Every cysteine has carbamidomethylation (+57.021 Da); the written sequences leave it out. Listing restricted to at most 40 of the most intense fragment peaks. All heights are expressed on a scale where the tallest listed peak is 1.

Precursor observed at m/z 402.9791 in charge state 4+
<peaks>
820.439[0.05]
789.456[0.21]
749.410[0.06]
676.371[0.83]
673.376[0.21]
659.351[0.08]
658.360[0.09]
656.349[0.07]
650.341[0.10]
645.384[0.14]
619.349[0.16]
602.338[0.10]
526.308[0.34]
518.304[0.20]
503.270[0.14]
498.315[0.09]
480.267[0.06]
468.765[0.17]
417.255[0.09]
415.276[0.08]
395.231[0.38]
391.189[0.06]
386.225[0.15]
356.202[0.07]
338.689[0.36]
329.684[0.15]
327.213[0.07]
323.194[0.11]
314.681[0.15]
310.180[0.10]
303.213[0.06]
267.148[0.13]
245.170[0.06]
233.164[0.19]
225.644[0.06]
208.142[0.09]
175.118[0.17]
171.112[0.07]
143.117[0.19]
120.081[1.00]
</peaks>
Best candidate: [+42.0106]-RKAQFFLGTTNKR
Estimated confidence: 99%
Other contenders: -
Chemical formula: C72H117N23O19
Error: -1.4 ppm
Explained intensity: 79%
Bonds covered: 10 of 12
Source protein: Armadillo repeat-containing protein 1 (ARMC1, Q9NVT9)
Protein's organism: Homo sapiens
Neutral mass: 1607.887 Da
Assigned peaks: 120.08 = imm. F | 143.12 = int LG-28 | 171.11 = int LG | 175.12 = y(1) | 303.21 = y(2) | 310.18 = y(5)^2+ | 327.21 = b(2) | 329.68 = y(6)-18^2+ | 338.69 = y(6)^2+ | 386.23 = y(7)-18^2+ | 395.23 = y(7)^2+ | 417.26 = y(3) | 468.77 = y(8)^2+ | 498.32 = a(4) | 518.30 = y(4) | 526.31 = b(4) | 619.35 = y(5) | 645.38 = a(5) | 656.35 = b(5)-17 | 658.36 = y(6)-18 | 659.35 = y(6)-17 | 673.38 = b(5) | 676.37 = y(6) | 789.46 = y(7) | 820.44 = b(6)

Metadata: Sample source (organism): Homo sapiens. The enzyme used for digestion was trypsin. Fragment ions were generated by HCD.